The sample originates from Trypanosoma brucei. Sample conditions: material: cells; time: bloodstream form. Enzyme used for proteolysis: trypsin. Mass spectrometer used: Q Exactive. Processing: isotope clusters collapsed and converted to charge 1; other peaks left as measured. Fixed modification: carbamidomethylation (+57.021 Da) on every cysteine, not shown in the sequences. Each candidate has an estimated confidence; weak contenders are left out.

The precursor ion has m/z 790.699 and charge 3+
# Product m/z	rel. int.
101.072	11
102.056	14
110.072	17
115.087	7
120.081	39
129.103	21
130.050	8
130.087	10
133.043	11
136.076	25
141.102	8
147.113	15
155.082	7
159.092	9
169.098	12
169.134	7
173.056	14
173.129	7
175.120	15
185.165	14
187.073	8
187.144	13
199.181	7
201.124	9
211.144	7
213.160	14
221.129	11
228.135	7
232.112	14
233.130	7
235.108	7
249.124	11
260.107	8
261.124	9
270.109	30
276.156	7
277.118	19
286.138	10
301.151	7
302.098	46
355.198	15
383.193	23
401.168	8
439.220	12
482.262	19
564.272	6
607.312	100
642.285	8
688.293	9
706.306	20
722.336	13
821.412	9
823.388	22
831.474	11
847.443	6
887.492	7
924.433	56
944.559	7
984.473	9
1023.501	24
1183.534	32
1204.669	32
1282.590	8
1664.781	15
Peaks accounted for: y1+ at 147.113, y2+ at 276.156, y3+ at 439.220, y5+ at 607.312, y6+ at 722.336, y7+ at 823.388, y8+ at 924.433, y9+ at 1023.501, y10+ at 1183.534, y11+ at 1282.590, y15+ at 1664.781, b2+ at 173.056, b3+ at 302.098, b4+ at 401.168, b7+ at 706.306, y1-H2O+ at 129.103, y1-NH3+ at 130.087, b7-H2O+ at 688.293, int. AP-CO at 141.102, int. PG at 155.082, int. AP at 169.098, int. VT-CO at 173.129, int. IV-CO at 185.165, int. GE at 187.073, int. VT at 201.124, int. IV at 213.160, int. VC-CO at 232.112, int. SF at 235.108, int. VC at 260.107, int. PGD at 270.109, int. GEV at 286.138, int. PGDI at 383.193, int. PGDIV at 482.262, imm E at 102.056, imm F at 120.081, imm C(cam) at 133.043, imm Y at 136.076
Likeliest peptide: DGEVSFAPGDIVCVTTDPAYEK (99%)
Mods: only the fixed ones
Bonds covered: 14 of 21
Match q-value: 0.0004
Measured neutral mass: 2369.075 Da
Order not fixed by the main ion series: D1-G2, S5-A7, P8-I11, P18-A19